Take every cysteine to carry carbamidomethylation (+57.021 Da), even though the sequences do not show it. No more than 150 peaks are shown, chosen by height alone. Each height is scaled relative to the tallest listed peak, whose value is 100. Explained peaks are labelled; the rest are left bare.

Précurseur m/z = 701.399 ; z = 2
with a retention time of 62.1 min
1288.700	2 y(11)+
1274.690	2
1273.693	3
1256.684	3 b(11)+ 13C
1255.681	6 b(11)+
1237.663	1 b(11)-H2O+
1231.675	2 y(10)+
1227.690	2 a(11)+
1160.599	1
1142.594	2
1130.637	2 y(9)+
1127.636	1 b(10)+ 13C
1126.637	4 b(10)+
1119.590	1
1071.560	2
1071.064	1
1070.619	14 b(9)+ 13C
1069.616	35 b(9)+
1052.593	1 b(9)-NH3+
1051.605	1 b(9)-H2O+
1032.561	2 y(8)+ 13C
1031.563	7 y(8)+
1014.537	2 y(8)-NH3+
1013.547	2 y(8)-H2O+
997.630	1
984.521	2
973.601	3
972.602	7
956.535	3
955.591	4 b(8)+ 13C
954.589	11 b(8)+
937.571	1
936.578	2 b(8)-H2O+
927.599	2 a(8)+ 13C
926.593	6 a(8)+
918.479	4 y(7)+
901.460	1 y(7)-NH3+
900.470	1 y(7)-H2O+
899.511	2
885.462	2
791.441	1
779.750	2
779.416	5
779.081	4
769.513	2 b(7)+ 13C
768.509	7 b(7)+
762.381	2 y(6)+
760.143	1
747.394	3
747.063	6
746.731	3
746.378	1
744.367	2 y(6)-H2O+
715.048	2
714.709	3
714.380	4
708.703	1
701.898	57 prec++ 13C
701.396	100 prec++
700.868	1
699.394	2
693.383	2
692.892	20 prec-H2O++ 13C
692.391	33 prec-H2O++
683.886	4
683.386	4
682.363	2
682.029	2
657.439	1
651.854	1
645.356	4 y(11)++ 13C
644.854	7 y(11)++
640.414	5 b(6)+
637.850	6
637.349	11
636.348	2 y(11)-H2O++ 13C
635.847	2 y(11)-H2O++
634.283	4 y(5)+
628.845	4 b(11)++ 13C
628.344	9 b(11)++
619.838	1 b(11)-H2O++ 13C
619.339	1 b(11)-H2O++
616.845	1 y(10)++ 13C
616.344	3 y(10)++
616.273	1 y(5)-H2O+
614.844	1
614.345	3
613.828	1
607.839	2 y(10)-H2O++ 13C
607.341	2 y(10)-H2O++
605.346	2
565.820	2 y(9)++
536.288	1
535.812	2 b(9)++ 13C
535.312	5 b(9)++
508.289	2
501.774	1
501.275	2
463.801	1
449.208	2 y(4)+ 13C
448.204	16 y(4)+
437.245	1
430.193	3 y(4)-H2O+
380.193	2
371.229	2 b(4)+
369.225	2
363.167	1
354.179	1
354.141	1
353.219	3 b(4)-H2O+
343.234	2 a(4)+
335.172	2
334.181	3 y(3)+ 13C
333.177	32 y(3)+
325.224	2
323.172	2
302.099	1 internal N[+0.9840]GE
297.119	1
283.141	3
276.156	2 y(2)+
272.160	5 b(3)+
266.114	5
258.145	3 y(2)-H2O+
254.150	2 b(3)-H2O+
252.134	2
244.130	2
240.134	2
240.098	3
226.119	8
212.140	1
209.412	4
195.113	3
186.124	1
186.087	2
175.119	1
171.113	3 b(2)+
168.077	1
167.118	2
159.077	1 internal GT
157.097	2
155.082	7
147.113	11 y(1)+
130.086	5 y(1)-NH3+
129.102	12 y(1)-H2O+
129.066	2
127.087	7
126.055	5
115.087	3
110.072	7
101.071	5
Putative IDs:
  LGTVIRKWN[+0.9840]GEK (prob. 99%)
Modified residues: deamidation on N9
Formula: C63H104N18O18
Calculated monoisotopic mass: 1400.7776 Da
Matched intensity: 70%
Measured neutral mass: 1400.783 Da
Order not shown by the fragments: none

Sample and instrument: The sample under study is from Homo sapiens. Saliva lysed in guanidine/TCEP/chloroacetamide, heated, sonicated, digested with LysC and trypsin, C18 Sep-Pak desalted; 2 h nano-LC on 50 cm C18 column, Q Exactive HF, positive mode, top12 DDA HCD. Sample conditions: material: stimulated saliva; extract: LysC and trypsin digest; method: nano-LC C18 reversed phase, Q Exactive HF, top12 DDA HCD. Protease for the digest: trypsin. Spectra were acquired by HCD fragmentation.